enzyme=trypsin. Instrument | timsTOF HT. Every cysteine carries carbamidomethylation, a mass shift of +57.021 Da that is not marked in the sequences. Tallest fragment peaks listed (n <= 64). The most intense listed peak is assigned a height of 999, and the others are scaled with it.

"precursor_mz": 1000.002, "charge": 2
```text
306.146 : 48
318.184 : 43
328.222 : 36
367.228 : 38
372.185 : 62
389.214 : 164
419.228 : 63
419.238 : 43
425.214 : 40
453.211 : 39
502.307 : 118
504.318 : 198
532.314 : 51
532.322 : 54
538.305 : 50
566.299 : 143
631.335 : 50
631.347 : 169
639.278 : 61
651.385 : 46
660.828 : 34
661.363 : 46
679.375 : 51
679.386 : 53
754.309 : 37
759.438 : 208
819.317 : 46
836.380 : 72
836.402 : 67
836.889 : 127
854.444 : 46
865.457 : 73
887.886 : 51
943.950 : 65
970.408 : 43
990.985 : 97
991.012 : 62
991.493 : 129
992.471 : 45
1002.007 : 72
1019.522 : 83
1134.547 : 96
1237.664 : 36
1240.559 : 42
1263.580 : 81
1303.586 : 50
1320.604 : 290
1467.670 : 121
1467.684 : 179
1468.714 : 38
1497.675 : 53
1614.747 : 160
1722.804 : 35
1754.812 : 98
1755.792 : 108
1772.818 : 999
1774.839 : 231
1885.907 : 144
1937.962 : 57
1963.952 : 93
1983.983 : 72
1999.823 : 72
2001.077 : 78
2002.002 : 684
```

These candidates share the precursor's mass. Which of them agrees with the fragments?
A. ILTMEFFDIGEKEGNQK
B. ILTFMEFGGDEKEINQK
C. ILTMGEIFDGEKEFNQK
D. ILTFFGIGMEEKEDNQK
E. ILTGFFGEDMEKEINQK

E = ILTGFFGEDMEKEINQK.

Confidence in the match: 99%
Interpreted peaks:
int(TGF): 306.146
b_3: 328.222
b_4-H2O: 367.228
y_3-NH3: 372.185
y_3: 389.214
int(LTGF): 419.228
int(TGFF): 453.211
y_4: 502.307
a_5: 504.318
b_5: 532.314
y_5: 631.335
a_6: 651.385
b_6-H2O: 661.363
b_6: 679.386
y_6: 759.438
y_14 2+: 836.380
y_14 2+ 13C: 836.889
b_8: 865.457
p-H2O 2+: 990.985
p-NH3 2+: 991.493
y_8: 1019.522
y_9: 1134.547
b_11: 1240.559
y_10: 1263.580
y_11-NH3: 1303.586
y_11: 1320.604
y_12: 1467.684
b_13: 1497.675
y_13: 1614.747
y_15-H2O: 1754.812
y_15-NH3: 1755.792
y_15: 1772.818
y_16: 1885.907